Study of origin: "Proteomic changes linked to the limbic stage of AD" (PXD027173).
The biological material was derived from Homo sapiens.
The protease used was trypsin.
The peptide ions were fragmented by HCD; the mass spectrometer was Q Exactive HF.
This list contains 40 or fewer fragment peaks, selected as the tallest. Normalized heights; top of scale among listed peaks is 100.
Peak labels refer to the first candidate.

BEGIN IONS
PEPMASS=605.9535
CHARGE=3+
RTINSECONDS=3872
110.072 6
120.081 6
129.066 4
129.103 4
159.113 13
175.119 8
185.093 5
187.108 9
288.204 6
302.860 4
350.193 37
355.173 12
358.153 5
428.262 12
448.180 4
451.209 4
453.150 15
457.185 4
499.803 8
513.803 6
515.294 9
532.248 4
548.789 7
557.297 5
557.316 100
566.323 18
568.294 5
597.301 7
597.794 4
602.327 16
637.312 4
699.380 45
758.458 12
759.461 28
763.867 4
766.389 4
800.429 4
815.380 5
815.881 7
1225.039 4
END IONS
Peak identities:
175.119: y1 +R
428.262: y4 +PGV
515.294: y5 +S
602.327: y6 +S
699.380: y7 +P
350.193: y7^2
800.429: y8 +T
815.380: y15^2
187.108: b2 +VS
568.294: b5 +PFH
766.389: y15-H3PO4^2
637.312: b6-H3PO4
159.113: a2
110.072: imm(H)
120.081: imm(F)
815.881: y15^2 isotope
Proposed sequence: VSPFHS[Phospho]PPSTPSSPGVR
Estimated confidence: probable, 90%
Runners-up: VSPFHSPPS[Phospho]TPSSPGVR - unlikely, 10%
Theoretical neutral mass: 1814.8353 Da
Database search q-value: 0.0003
Species: Homo sapiens
Specificity: one end was not made by the enzyme